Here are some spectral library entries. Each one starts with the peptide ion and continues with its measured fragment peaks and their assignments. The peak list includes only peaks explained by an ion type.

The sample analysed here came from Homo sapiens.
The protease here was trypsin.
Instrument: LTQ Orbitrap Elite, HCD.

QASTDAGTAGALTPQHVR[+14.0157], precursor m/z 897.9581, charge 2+
159.077	3	internal AS
171.077	11	internal ST-H2O
172.109	21	a2
182.093	16	b2-H2O
183.077	14	b2-NH3
189.088	3	internal ST
189.135	32	y1
200.103	33	b2
212.104	7	internal AGT-H2O
217.083	6	internal TD
230.114	6	internal AGT
237.135	5	internal HV
269.125	12	b3-H2O
270.108	14	b3-NH3
286.104	14	internal STD-H2O
287.136	11	b3
288.119	6	internal TDA
288.204	10	y2
301.151	3	internal AGTA
304.115	11	internal STD
345.141	4	internal TDAG
363.178	8	internal PQH
370.173	11	b4-H2O
371.159	5	b4-NH3
375.151	6	internal ASTD
425.264	13	y3
462.246	8	internal PQHV
485.200	30	b5-H2O
486.186	25	b5-NH3
503.213	8	b5
556.238	10	b6-H2O
557.224	16	b6-NH3
574.248	5	b6
611.340	4	y12^2+
613.260	5	b7-H2O
614.247	7	b7-NH3
633.349	6	y5-NH3
650.375	90	y5
714.309	6	b8-H2O
715.296	5	b8-NH3
751.423	50	y6
864.507	44	y7
888.957	19	p-H2O^2+
918.514	4	y8-NH3
935.544	23	y8
975.541	5	y9-NH3
992.566	100	y9
1063.603	61	y10
1127.534	4	b13-H2O
1164.654	25	y11
1203.664	8	y12-H2O
1221.673	78	y12
1274.705	3	y13-H2O
1292.709	39	y13
1407.743	22	y14
1508.793	12	y15
1595.805	10	y16
ID confidence: 0.90